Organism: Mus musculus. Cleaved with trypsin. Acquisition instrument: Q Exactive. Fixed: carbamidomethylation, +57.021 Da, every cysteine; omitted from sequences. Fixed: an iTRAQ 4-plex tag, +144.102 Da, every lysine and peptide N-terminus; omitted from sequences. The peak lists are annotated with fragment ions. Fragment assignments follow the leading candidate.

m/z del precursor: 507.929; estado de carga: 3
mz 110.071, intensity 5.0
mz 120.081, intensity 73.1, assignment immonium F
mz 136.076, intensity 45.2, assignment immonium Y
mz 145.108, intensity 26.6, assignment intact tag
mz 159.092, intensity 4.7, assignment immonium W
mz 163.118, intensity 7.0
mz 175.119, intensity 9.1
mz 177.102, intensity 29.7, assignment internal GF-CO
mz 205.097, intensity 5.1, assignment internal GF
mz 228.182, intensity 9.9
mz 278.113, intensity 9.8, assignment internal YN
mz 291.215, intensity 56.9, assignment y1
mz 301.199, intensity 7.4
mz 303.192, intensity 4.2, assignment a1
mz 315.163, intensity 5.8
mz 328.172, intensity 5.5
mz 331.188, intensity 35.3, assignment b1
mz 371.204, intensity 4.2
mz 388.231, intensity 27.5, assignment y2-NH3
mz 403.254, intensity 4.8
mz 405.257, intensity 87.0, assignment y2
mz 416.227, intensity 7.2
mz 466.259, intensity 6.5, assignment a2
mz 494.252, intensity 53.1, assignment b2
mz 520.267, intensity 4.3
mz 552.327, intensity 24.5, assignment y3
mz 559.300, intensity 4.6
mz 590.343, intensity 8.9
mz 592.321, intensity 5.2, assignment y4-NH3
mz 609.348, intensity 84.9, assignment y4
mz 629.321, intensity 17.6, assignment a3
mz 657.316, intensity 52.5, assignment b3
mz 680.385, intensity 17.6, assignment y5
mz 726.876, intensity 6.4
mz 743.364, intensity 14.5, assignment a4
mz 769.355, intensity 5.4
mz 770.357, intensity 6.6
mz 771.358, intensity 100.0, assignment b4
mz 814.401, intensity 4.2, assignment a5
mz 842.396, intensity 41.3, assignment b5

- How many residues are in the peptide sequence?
  The peptide is 10 residues long.

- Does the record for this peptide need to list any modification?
  None.

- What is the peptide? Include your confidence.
  WYYNAAGFNK (99%)

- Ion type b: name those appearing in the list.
  b1, b2, b3, b4 and b5.

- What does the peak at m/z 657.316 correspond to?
  The peak at m/z 657.316 is assigned to b3, which represents the first 3 residues (WYY), charge 1+.

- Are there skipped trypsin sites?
  Missed cleavages: none.